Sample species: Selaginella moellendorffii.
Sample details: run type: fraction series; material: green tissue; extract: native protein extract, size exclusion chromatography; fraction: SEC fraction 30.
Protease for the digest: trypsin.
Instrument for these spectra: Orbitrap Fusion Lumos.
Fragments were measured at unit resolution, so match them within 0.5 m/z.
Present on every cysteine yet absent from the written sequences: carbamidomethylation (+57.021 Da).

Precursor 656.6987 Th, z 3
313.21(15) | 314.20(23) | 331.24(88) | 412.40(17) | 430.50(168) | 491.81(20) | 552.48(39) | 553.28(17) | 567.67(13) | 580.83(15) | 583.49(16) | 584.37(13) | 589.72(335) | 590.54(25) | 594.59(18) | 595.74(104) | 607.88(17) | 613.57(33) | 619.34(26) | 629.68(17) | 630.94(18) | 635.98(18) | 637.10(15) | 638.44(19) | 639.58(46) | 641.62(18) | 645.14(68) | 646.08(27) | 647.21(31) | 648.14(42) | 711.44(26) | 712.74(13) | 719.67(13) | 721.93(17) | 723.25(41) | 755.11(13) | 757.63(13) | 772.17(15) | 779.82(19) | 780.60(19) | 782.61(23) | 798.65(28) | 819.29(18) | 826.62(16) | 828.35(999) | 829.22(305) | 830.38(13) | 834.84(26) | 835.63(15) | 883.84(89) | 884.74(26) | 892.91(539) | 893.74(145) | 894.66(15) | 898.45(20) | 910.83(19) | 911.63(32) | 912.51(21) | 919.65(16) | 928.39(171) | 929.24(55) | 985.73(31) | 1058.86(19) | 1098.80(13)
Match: LAEPLGYVSKDDLLHAVK
Estimated confidence: 99%
Could also be: none
Mods: none
Calculated mass: 1967.0728 Da
Mass error: +0.8 ppm
Matched intensity: 50%
Measured neutral mass: 1967.074 Da
Residues the ladder does not order: P4-D12, L13-V17
Assignments: 828.35 -> y15 2+ | 552.48 -> y15 3+ | 892.91 -> y16 2+ | 595.74 -> y16 3+ | 928.39 -> y17 2+ | 619.34 -> y17 3+ | 314.20 -> b3 | 645.14 -> b12 2+ | 911.63 -> b17 2+ | 883.84 -> y16-H2O 2+ or y16-NH3 2+